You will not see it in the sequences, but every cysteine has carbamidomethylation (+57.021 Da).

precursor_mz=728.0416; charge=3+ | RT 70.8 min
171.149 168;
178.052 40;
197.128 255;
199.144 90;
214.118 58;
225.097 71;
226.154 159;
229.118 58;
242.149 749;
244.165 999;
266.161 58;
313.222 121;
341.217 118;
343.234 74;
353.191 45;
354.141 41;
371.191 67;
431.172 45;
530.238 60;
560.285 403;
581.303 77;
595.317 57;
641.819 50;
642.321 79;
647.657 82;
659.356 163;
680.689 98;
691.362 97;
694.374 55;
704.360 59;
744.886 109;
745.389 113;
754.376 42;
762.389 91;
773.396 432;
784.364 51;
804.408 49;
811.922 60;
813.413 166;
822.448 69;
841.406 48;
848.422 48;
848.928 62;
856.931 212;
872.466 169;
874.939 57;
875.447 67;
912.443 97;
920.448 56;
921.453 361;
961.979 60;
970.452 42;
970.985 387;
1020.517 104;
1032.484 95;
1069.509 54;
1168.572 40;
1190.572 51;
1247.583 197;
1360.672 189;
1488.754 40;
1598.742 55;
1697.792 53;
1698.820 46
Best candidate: AAVVESHKLGGTCVNVGCVPK
Confidence in the match: 0.99
Modifications: only the fixed ones; Formula: C92H156N28O29S2; Mass error: -0.2 ppm; Explained intensity: 86%; Measured neutral mass: 2181.103 Da
Fragment matches:
171.149 168 "internal VV-CO";
178.052 40 "unassigned";
197.128 255 "internal VP";
199.144 90 "internal VV";
214.118 58 "internal VN";
225.097 71 "internal SH";
226.154 159 "y2-H2O";
229.118 58 "internal VE";
242.149 749 "b3";
244.165 999 "y2";
266.161 58 "internal HK";
313.222 121 "a4";
341.217 118 "b4";
343.234 74 "y3";
353.191 45 "internal SHK";
354.141 41 "internal ESH";
371.191 67 "unassigned";
431.172 45 "internal NVGC";
530.238 60 "unassigned";
560.285 403 "y5";
581.303 77 "unassigned";
595.317 57 "unassigned";
641.819 50 "unassigned";
642.321 79 "y6-NH3";
647.657 82 "y18 3+";
659.356 163 "y6";
680.689 98 "unassigned";
691.362 97 "unassigned";
694.374 55 "unassigned";
704.360 59 "y20 3+";
744.886 109 "y14 2+";
745.389 113 "y14 2+ isotope";
754.376 42 "unassigned";
762.389 91 "b15 2+";
773.396 432 "y7";
784.364 51 "unassigned";
804.408 49 "y15-H2O 2+";
811.922 60 "b16 2+";
813.413 166 "y15 2+";
822.448 69 "b8";
841.406 48 "unassigned";
848.422 48 "y16-NH3 2+";
848.928 62 "y16-NH3 2+ isotope";
856.931 212 "y16 2+";
872.466 169 "y8";
874.939 57 "unassigned";
875.447 67 "unassigned";
912.443 97 "y17-H2O 2+";
920.448 56 "b18 2+";
921.453 361 "y17 2+";
961.979 60 "y18-H2O 2+";
970.452 42 "unassigned";
970.985 387 "y18 2+";
1020.517 104 "y19 2+";
1032.484 95 "y9";
1069.509 54 "unassigned";
1168.572 40 "unassigned";
1190.572 51 "y11";
1247.583 197 "y12";
1360.672 189 "y13";
1488.754 40 "y14";
1598.742 55 "unassigned";
1697.792 53 "unassigned";
1698.820 46 "unassigned"

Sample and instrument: The study's record names Homo sapiens and Mus musculus. Proteins were subjected to digestion with trypsin. Data were collected on Q Exactive.